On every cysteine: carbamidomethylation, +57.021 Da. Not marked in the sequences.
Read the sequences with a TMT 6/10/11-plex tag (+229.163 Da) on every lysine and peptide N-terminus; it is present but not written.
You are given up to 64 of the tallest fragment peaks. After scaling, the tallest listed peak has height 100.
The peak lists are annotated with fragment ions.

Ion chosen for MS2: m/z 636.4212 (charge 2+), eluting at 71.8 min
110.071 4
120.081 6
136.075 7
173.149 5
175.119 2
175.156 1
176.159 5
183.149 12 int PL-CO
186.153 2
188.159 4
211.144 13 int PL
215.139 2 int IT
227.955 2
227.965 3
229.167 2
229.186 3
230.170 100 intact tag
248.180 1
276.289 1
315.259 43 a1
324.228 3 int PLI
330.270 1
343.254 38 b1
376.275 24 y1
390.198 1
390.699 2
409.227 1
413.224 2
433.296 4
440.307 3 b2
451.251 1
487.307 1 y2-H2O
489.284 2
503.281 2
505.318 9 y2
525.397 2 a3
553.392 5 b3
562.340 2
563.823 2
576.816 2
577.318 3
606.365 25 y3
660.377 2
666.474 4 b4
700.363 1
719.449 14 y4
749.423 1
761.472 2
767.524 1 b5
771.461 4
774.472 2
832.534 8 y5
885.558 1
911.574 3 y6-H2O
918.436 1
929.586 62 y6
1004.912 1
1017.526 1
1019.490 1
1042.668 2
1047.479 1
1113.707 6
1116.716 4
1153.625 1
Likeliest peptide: IPLITEK (confidence 0.99)
Calculated mass: 1270.8266 Da
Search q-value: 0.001
Order not shown by the fragments: none

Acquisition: Source organism: Drosophila melanogaster. Digested with trypsin. MS2 spectra: HCD, acquired on Orbitrap Fusion.